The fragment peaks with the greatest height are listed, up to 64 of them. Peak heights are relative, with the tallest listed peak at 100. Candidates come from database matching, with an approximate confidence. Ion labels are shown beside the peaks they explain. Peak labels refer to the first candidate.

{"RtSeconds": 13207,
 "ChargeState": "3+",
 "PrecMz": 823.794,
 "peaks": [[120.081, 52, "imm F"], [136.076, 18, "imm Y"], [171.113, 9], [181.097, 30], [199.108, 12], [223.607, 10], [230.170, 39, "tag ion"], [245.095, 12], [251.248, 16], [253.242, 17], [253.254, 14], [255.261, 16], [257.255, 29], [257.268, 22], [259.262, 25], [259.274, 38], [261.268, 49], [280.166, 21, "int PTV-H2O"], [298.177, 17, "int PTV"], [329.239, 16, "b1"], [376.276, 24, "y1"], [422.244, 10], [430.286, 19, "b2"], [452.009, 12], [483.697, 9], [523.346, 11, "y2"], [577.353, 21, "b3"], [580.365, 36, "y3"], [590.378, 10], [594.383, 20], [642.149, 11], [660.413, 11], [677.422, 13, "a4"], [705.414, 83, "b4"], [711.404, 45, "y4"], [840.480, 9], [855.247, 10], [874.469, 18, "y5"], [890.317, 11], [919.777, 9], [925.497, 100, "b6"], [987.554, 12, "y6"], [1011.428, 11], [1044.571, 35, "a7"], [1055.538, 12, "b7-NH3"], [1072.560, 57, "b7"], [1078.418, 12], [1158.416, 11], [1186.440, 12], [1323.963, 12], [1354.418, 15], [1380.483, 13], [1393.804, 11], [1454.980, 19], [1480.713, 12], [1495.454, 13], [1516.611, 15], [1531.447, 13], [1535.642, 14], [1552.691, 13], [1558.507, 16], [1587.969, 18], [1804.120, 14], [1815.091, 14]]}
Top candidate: (+229.16)-VTFQYGFIPTVLYMGFK(+229.16), secure, 99%
PTMs: a TMT 6/10/11-plex tag on the N-terminus and a TMT 6/10/11-plex tag on K17
Calculated monoisotopic mass: 2468.3584 Da
Intensity explained: 49%
Cleavages seen: 12 of 16
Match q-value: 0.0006
Protein match: Mitochondrial import receptor subunit TOM7 homolog (MGAL_10B007197, A0A8B6HH97)
Protein positions: 21-37
Species: Mytilus galloprovincialis
Observed mass: 2468.360 Da

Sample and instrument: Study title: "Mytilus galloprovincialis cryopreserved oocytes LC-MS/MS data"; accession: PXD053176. Organism: Mytilus galloprovincialis. The sample: material: oocytes; multiplexed conditions: seawater control, DMSO 1.5 M, ethylene glycol 1.5 M, each cryoprotectant with flash freezing or monitored slow freezing; fraction: 8. Cleavage enzyme: trypsin. MS/MS acquired on LTQ Orbitrap Elite.